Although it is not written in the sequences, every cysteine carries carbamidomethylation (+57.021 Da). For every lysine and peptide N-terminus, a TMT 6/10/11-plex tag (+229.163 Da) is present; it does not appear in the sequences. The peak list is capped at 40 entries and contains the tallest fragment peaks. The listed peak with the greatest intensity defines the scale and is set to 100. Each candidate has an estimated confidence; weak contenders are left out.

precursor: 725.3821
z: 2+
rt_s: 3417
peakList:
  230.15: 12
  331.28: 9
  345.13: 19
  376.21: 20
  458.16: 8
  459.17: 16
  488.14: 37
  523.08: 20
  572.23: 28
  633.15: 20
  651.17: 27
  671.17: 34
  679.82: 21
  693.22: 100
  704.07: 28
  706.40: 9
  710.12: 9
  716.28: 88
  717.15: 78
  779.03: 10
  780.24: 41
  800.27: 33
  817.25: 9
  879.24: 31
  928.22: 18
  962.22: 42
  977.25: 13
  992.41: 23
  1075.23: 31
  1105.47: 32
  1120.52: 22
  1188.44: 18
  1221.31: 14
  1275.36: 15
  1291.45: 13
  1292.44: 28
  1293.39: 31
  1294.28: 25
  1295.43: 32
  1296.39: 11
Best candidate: DQCISELISR, 99%
Molecular formula: C57[13C]4H105N16[15N]O21S
Calculated monoisotopic mass: 1448.7496 Da
Precursor mass error: +0.0 ppm
Cleavages seen: 8 of 9
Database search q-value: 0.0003
Order not shown by the fragments: S5-E6
Peak identities:
* 345.13 = b_1
* 488.14 = y_4
* 633.15 = b_3
* 704.07 = y_6
* 716.28 = precursor-H2O 2+
* 817.25 = y_7
* 962.22 = b_6
* 977.25 = y_8
* 1075.23 = b_7
* 1105.47 = y_9
* 1188.44 = b_8
* 1275.36 = b_9

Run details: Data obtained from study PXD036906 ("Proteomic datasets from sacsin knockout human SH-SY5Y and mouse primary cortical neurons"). This one is from Mus musculus. Protein cleavage by trypsin. Tandem mass spectra were obtained by CID. Fragments were measured at unit resolution, so match them within 0.5 m/z.